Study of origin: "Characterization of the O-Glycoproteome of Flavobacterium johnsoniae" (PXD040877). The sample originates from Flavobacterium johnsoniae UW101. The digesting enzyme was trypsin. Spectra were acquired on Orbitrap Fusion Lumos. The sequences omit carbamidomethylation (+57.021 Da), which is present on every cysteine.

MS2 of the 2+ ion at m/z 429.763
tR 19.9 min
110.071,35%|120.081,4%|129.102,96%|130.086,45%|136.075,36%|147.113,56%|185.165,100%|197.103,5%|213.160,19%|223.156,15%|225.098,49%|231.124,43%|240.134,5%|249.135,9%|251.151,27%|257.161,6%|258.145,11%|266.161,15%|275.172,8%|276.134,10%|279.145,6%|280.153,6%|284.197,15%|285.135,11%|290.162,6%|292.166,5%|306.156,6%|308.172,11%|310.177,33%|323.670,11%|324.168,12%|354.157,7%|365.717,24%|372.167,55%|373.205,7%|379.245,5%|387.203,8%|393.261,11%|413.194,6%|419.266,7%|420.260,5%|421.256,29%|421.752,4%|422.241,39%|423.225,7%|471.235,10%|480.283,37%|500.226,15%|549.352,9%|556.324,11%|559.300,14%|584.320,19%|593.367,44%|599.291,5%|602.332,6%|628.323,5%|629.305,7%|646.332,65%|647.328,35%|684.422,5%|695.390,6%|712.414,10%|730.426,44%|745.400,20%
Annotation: 110.071 imm. H, 129.102 y1-H2O, 130.086 y1-NH3, 136.075 imm. Y, 147.113 y1, 249.135 b2-NH3, 266.161 b2, 284.197 int LGL, 292.166 y2-H2O, 308.172 int HLG, 310.177 y2, 365.717 y6(2+), 379.245 b3, 421.256 int HLGL, 480.283 y4, 549.352 b5, 593.367 y5, 684.422 a6, 695.390 b6-NH3, 712.414 b6, 730.426 y6
Putative peptide: KHLGLYK (very high, 99%)
Elemental formula: C41H67N11O9
Monoisotopic mass: 857.5123 Da
Cleavages seen: 5 of 6
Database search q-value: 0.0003
Protein: VWFA domain-containing protein (Fjoh_2058, A5FI82)
Protein positions: 1221-1227
Species: Flavobacterium johnsoniae
Neutral mass: 857.511 Da
Probable second peptide in the scan: LVSHFQK (2+, m/z 429.75): 213.160 b2, 275.172 y2, 422.241 y3, 559.300 y4, 584.320 b5, 646.332 y5, 745.400 y6